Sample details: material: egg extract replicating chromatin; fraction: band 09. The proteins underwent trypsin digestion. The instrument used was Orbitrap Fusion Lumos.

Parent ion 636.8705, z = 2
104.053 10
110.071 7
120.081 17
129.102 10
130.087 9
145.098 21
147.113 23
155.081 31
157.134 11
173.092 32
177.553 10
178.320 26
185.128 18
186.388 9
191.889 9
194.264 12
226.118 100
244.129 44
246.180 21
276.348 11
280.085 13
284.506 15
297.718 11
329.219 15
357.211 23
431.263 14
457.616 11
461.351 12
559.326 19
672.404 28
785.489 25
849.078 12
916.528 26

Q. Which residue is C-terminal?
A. Lysine [K].

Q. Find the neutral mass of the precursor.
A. 1271.726 Da, from (m/z − 1.00728) × 2.

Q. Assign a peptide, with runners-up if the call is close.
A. ATALMLLQNAVK (firm)

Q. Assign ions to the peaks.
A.
104.053,Imm-M
129.102,y1-H2O
130.087,y1-NH3
145.098,a2
147.113,y1
155.081,b2-H2O
157.134,int AL-CO
173.092,b2
185.128,int AL
226.118,b3-H2O
244.129,b3
246.180,y2
329.219,a4
357.211,b4
431.263,y4
559.326,y5
672.404,y6
785.489,y7
916.528,y8

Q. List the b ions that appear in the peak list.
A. b2, b3 and b4.

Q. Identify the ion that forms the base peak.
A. You are looking at b3-H2O at m/z 226.118, which corresponds to the first 3 residues (ATA), charge 1+ after loss of water.

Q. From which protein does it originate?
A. Sister chromatid cohesion protein DCC1 (dscc1, Q6GMB0), residues 268 to 279.

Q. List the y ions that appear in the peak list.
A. y1, y2, y4, y5, y6, y7 and y8.